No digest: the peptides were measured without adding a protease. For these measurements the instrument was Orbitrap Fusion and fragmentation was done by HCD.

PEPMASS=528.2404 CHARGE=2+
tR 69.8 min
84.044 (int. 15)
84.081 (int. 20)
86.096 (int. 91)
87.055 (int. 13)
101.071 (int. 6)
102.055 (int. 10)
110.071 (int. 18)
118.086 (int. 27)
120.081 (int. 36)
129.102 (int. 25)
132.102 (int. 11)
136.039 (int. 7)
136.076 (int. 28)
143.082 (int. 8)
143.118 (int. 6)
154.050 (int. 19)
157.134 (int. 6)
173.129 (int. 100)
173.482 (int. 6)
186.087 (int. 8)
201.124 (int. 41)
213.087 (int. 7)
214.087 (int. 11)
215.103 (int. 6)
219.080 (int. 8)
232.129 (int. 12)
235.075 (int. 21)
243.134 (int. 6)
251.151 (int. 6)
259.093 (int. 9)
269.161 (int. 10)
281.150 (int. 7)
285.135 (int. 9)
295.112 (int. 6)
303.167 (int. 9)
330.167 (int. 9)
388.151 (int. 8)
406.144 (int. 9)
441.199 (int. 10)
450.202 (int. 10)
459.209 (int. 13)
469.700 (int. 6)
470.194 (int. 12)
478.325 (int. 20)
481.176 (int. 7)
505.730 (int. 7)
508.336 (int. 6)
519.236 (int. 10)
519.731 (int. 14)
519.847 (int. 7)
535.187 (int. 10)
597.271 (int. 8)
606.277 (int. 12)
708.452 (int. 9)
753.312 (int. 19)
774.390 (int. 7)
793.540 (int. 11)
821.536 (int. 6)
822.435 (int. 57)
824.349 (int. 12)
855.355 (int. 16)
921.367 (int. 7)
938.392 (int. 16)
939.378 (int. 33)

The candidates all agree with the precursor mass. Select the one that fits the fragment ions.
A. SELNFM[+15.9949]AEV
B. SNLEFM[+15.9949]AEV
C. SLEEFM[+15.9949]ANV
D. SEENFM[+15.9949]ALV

Final answer: C, SLEEFM[+15.9949]ANV. A count of matched b and y ions gives 3 for A, 2 for B, 13 for C and 2 for D.

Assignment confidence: high
Explained peaks: immonium E-H2O at 84.044 | immonium L/I at 86.096 | immonium N at 87.055 | immonium E at 102.055 | y1 at 118.086 | immonium F at 120.081 | a2 at 173.129 | int AN at 186.087 | b2 at 201.124 | y2-NH3 at 215.103 | int M[+15.9949]A at 219.080 | y2 at 232.129 | int LE at 243.134 | int EE at 259.093 | int FM[+15.9949] at 295.112 | y3 at 303.167 | b3 at 330.167 | b4-H2O at 441.199 | y4 at 450.202 | b4 at 459.209 | prec-H2O++ at 519.236 | prec-NH3++ at 519.731 | y5 at 597.271 | b5 at 606.277 | b6 at 753.312 | b7 at 824.349 | y7 at 855.355 | b8-NH3 at 921.367 | b8 at 938.392